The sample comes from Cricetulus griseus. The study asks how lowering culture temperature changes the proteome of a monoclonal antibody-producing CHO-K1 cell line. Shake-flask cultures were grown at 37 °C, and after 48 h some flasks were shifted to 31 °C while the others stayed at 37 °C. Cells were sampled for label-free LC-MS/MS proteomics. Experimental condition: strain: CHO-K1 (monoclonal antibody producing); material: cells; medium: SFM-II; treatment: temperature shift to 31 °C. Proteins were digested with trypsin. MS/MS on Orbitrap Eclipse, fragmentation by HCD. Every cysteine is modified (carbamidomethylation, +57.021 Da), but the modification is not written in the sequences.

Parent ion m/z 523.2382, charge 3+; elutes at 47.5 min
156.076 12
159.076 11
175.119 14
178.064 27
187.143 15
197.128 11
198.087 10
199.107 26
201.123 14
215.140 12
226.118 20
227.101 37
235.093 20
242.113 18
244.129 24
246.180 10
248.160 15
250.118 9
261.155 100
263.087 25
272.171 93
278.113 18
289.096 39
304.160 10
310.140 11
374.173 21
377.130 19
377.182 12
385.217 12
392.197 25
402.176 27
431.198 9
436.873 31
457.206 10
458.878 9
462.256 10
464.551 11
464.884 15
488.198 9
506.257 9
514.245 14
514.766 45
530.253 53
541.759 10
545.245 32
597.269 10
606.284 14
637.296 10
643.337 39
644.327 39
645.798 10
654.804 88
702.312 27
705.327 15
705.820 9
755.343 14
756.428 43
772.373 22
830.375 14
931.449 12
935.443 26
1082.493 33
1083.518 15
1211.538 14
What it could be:
1. ASTPEFYQVCHTK (fairly high, 90%)
Modified residues: only the fixed ones
Elemental formula: C69H102N18O22S
Theoretical neutral mass: 1566.7137 Da
Backbone bonds with an ion: 10 of 12
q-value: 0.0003
Protein match: Actin-related protein 3 (Actr3, G3GZE6)
Species: Cricetulus griseus
Peptide ends: one end was not made by the enzyme
Stretches of unproven order: A1-S2, T12-K13
Annotated peaks: b2+ 159.076 | b3-H2O+ 242.113 | y2+ 248.160 | int PEF 374.173 | y3+ 385.217 | y10+++ 436.873 | y8++ 541.759 | y4+ 545.245 | y9-H2O++ 597.269 | y9++ 606.284 | y5+ 644.327 | y10-H2O++ 645.798 | y10++ 654.804 | b12-H2O++ 702.312 | y11++ 705.327 | y6-NH3+ 755.343 | y6+ 772.373 | y7+ 935.443 | y8+ 1082.493 | y9+ 1211.538